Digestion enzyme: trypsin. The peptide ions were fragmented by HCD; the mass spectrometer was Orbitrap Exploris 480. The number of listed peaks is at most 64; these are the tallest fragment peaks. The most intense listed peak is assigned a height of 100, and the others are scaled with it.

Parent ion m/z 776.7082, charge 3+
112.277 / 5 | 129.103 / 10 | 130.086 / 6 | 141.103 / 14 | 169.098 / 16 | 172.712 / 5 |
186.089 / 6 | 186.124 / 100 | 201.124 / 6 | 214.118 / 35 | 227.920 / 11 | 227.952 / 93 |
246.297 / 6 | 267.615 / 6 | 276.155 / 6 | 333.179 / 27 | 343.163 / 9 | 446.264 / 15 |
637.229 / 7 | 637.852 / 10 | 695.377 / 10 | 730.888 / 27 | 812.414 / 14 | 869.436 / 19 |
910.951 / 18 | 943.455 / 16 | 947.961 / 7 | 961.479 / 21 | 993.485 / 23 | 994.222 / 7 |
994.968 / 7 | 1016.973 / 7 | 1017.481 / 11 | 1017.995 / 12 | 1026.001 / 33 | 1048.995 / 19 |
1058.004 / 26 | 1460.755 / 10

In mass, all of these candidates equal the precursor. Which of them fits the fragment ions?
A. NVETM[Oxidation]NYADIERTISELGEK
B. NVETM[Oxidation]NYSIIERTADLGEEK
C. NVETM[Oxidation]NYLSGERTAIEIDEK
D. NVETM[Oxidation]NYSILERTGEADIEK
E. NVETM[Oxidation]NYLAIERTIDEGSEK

A fits best.

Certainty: 99%
Interpreted peaks:
276.155: y2
333.179: y3
446.264: y4
637.852: y11(2+)
695.377: y12(2+)
1460.755: y13
730.888: y13(2+)
812.414: y14(2+)
869.436: y15(2+)
993.485: y17(2+)
1058.004: y18(2+)
214.118: b2
343.163: b3
129.103: y1-18
130.086: y1-17
961.479: y17-64(2+)
1026.001: y18-64(2+)
1048.995: y18-18(2+)
1017.995: b18-18(2+)
186.124: a2
201.124: IS internal